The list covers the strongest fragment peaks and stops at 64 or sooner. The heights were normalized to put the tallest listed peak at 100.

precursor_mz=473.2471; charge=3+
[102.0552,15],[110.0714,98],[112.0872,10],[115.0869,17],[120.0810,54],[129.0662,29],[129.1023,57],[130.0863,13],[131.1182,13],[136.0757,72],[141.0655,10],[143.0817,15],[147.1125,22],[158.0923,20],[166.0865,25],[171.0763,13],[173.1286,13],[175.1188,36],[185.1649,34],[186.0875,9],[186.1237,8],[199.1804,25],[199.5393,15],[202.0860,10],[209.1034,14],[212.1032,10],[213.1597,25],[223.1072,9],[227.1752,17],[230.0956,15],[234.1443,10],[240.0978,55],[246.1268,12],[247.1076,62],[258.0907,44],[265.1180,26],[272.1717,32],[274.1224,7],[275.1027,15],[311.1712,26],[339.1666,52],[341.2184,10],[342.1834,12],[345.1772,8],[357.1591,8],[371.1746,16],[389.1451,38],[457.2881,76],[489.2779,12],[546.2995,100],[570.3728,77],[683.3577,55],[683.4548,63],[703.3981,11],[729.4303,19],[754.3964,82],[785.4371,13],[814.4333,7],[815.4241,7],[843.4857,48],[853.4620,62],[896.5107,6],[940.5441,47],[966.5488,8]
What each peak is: 102.06: a(1)+, 112.09: imm R-NH3, 136.08: imm Y, 158.09: y(1)-NH3+, 175.12: y(1)+, 265.12: a(2)+, 272.17: y(2)+, 275.10: b(2)-H2O+, 371.17: int PC[+57.0215]I, 389.15: b(3)-H2O+, 457.29: y(4)+, 570.37: y(5)+, 683.45: y(6)+, 843.49: y(7)+, 940.54: y(8)+
Peptide call: EYNAPC[+57.0215]ILGKPR [99%]
Molecular formula: C62H100N18O18S
Calculated monoisotopic mass: 1416.7184 Da
Precursor error: +0.8 ppm
Share of listed intensity explained: 32%
Bonds covered: 7 of 11
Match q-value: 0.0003
Protein's organism: Schistosoma mansoni
Order not fixed by the main ion series: E1-A4, G9-K10

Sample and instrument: Taxon: Schistosoma mansoni. Sample conditions: material: esophageal fragment; time: adult, 45 days after mouse infection. Cleavage enzyme: trypsin.